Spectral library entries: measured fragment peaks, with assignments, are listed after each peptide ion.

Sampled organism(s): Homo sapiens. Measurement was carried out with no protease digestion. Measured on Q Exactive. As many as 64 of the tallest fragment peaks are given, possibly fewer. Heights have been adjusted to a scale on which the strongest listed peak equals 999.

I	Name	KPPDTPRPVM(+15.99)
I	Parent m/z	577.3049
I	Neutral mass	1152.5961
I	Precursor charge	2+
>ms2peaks
1025.505 | 999 = y9
1153.582 | 910
928.453 | 475 = y8
961.510 | 211 = y9-CH4SO
1135.571 | 188
1089.601 | 163
864.455 | 134 = y8-CH4SO
129.102 | 87
716.373 | 77 = y6
1023.556 | 66
1007.473 | 62
895.462 | 55
924.429 | 43
226.154 | 43 = b2
569.312 | 42
355.070 | 40
1039.467 | 37
831.402 | 36 = y7
567.782 | 33
1117.550 | 30
918.454 | 23
615.326 | 23 = y5
1072.574 | 22
208.144 | 22 = b2-H2O
1015.508 | 20
521.293 | 19
165.138 | 18
455.724 | 18 = y8-H2O^2
930.447 | 18
1005.531 | 17
1092.562 | 14
438.228 | 13
910.437 | 13 = y8-H2O
767.399 | 12 = y7-CH4SO
832.385 | 12
209.127 | 12 = b2-NH3
867.470 | 12
652.372 | 12 = y6-CH4SO
260.196 | 11
878.430 | 11
762.352 | 11
494.771 | 10
893.444 | 10
Probability correct: 99%